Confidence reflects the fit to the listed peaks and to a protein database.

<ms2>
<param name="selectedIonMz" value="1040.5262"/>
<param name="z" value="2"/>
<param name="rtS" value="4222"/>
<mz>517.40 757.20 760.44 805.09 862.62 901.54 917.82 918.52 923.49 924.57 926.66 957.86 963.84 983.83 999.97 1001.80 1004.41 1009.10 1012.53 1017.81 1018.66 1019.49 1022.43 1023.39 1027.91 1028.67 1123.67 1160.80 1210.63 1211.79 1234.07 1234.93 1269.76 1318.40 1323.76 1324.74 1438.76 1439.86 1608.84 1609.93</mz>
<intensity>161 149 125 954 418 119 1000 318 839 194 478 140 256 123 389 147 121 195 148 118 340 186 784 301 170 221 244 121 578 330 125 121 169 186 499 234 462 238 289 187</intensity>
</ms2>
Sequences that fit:
1) IDQN(+0.98)GIDLSTVYQDIKEK | 98%
PTMs: deamidation on N4
Theoretical neutral mass: 2079.0372 Da
Precursor error: +0.3 ppm
Intensity explained: 61%
Bond coverage: 11 of 17
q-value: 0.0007
Protein match: Tetracycline resistance protein Tn5397 (tetM, Q188V1)
Position in protein: 130-147
Organism: Clostridioides difficile
Measured neutral mass: 2079.038 Da
Stretches of unproven order: I1-D2, G5-I6, Q13-D14, I15-K18
Ions assigned: {"517.40": "y4", "757.20": "b7", "760.44": "y6", "805.09": "y14++", "862.62": "y15++", "923.49": "y7", "924.57": "y7 isotope", "926.66": "y16++", "1022.43": "y8", "1023.39": "y8 isotope", "1123.67": "y9", "1210.63": "y10", "1211.79": "y10 isotope", "1323.76": "y11", "1324.74": "y11 isotope", "1438.76": "y12", "1439.86": "y12 isotope", "1608.84": "y14", "1609.93": "y14 isotope"}

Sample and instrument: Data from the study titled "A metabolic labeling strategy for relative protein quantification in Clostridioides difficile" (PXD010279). The sample is from Clostridioides difficile 630. Cytosolic protein from sonicated cells, 14N sample mixed 1:1 with 15N heavy standard, SDS-PAGE with 10 gel slices, in-gel trypsin digestion, iRT peptides; nanoLC C18 80 min gradient, LTQ Orbitrap Velos Pro, top-20 DDA. The sample: strain: 630Δerm; material: cells; extract: cytosolic protein fraction; medium: brain heart infusion (BHI) complex medium; time: late exponential phase; internal standard: 15N-labelled cells grown on 15N-CDCM. The peptides come from proteins digested with trypsin. Spectra were recorded on LTQ Orbitrap Velos using CID fragmentation. Low-resolution MS/MS; allow 0.5 m/z on fragment masses.